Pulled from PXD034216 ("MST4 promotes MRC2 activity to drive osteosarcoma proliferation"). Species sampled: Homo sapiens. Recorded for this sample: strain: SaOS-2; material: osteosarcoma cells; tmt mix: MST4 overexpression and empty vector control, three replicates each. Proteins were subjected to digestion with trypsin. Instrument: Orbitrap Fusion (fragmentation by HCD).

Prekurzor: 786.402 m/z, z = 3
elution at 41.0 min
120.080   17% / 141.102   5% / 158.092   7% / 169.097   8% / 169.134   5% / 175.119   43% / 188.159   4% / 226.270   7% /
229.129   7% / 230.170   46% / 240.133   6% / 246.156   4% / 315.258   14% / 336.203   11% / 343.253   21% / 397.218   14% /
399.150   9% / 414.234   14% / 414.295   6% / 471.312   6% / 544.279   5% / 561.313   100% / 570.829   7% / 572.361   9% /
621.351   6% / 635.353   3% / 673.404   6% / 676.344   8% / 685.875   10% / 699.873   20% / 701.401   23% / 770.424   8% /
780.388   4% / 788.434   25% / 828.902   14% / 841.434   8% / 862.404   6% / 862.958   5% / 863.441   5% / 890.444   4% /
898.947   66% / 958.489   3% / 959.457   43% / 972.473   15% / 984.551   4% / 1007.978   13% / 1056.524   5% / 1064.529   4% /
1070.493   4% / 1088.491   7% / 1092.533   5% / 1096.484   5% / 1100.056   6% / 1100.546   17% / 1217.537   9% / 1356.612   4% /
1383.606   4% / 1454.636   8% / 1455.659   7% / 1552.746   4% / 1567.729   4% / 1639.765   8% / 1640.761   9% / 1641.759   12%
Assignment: (+229.16)-LAGTESPVREEPGEDFPAAR
Probability: 0.99
Elemental formula: C99[13C]4H162N27[15N]O35; Calculated monoisotopic mass: 2356.1862 Da; Matched intensity: 82%; Bond coverage: 16 of 19; Source protein: Transferrin receptor protein 1 (TFRC, P02786); Position in protein: 101-120; Protein's organism: Homo sapiens
Ions assigned: F immonium (120.08), internal PA-28 (141.10), y1-17 (158.09), internal PA (169.10), y1 (175.12), y2-17 (229.13), whole tag (230.17), internal PAA (240.13), y2 (246.16), a1 (315.26), b1 (343.25), y4-17 (397.22), internal PGED (399.15), b2 (414.30), b3 (471.31), y5 (561.31), b9^2+ (570.83), b4 (572.36), b10^2+ (635.35), a5 (673.40), y6 (676.34), b11^2+ (699.87), b5 (701.40), b6-18 (770.42), b6 (788.43), y15^2+ (828.90), b14^2+ (841.43), y8 (862.40), b15^2+ (898.95), y9 (959.46), b16^2+ (972.47), b8 (984.55), y19^2+ (1007.98), b18^2+ (1056.52), y10-18 (1070.49), y10 (1088.49), y11 (1217.54), y12-17 (1356.61), y14-17 (1552.75), y15-17 (1639.77), y15-17 13C (1640.76), y15-17 13C2 (1641.76)